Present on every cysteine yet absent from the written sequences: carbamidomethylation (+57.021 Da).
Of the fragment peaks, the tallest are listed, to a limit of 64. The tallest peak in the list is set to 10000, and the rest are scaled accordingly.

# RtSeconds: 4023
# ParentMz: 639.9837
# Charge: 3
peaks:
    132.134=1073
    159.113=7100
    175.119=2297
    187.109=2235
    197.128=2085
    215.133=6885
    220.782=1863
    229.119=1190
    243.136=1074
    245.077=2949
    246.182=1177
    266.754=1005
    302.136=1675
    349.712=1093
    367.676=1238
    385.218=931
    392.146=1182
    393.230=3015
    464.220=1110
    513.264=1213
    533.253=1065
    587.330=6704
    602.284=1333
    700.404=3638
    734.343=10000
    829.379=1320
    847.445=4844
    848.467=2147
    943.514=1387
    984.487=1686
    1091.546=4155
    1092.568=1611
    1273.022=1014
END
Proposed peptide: EILDGKYDHLPEDAFR [0.90]
Mods: none
Precursor error: +1.3 ppm
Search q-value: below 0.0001
From protein: ATP synthase subunit beta (atpD, Q04HT9)
Location: 436-451
Order not shown by the fragments: E1-I2, L3-D8, P11-D13, A14-F15
Fragment matches:
y1 +R 175.119
y3 +AF 393.230
y6 +PED 734.343
y6(2+) 367.676
y7 +L 847.445
y8 +H 984.487
b2 +EI 243.136

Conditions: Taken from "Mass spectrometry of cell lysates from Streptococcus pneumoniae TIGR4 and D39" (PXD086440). Organisms in this study: Streptococcus pneumoniae TIGR4 and Streptococcus pneumoniae D39. Sample details: strain: D39; genotype: wild type; material: cell lysate; extract: size-exclusion fractions 4-5, >10 kDa, SDS-PAGE band. The protein sample was treated with trypsin for digestion. Instrument for these spectra: Q Exactive HF.